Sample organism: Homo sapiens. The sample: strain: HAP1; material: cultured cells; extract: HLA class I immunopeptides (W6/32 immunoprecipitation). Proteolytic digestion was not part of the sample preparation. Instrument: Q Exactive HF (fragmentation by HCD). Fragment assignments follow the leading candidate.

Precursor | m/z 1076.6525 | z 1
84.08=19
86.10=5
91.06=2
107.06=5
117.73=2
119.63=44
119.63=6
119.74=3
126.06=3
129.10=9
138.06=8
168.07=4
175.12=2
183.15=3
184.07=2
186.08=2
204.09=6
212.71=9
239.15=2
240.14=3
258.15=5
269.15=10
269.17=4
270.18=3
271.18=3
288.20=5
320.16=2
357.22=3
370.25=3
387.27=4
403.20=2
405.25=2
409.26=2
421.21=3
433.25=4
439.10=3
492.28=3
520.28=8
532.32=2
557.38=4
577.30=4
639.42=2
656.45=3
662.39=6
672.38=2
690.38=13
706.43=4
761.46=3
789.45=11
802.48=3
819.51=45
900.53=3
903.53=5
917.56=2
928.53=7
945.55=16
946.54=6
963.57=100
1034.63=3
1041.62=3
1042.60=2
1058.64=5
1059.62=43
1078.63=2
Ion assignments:
- y2 +RL, 288.20
- y3 +V, 387.27
- y5 +GI, 557.38
- y6 +V, 656.45
- y7 +Y, 819.51
- b2 +KE, 258.15
- b3 +Y, 421.21
- b4 +V, 520.28
- b5 +G, 577.30
- b6 +I, 690.38
- b7 +V, 789.45
- b8 +R, 945.55
- y6-NH3, 639.42
- y7-NH3, 802.48
- b6-H2O, 672.38
- b8-NH3, 928.53
- a4, 492.28
- a6, 662.39
- a7, 761.46
- a8, 917.56
- parent-H2O, 1058.64
- parent-NH3, 1059.62
- internal-VGI, 270.18
- internal-YVG, 320.16
- internal-YVGI, 433.25
- K-NH3 immonium, 84.08
- L/I immonium, 86.10
First choice: KEYVGIVRL, confident, 99%
Mods: none
Calculated mass: 1075.6390 Da
Mass error: +5.8 ppm
Matched intensity: 45%
Bonds covered: 7 of 8
Measured neutral mass: 1075.645 Da
Order taken from the database: K1-E2